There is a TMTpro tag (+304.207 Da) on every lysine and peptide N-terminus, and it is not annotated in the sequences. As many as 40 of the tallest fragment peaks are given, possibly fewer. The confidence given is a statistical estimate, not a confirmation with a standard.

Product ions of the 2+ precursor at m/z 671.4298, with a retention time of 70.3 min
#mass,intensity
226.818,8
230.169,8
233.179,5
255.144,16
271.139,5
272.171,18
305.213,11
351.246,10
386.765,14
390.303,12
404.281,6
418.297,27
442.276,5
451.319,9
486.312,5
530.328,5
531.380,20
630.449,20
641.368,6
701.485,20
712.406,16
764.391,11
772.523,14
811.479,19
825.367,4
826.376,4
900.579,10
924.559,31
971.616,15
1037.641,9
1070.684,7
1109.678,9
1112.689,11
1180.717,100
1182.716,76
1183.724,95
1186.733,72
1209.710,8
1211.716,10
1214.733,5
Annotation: 255.144 y2-NH3, 271.139 int AAQ, 272.171 y2, 305.213 tag ion, 390.303 a1, 418.297 b1, 442.276 y4, 531.380 b2, 630.449 b3, 641.368 y6, 701.485 b4, 712.406 y7, 772.523 b5, 811.479 y8, 900.579 b6, 924.559 y9, 971.616 b7, 1070.684 b8
Candidate peptides:
- LLVAAQAVPR [0.99]
Mods: only the fixed ones
Elemental formula: C55[13C]7H109N15[15N]2O15
Bonds covered: 8 of 9
Neutral mass: 1340.845 Da

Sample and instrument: Digest: trypsin. MS/MS acquired on Orbitrap Fusion Lumos.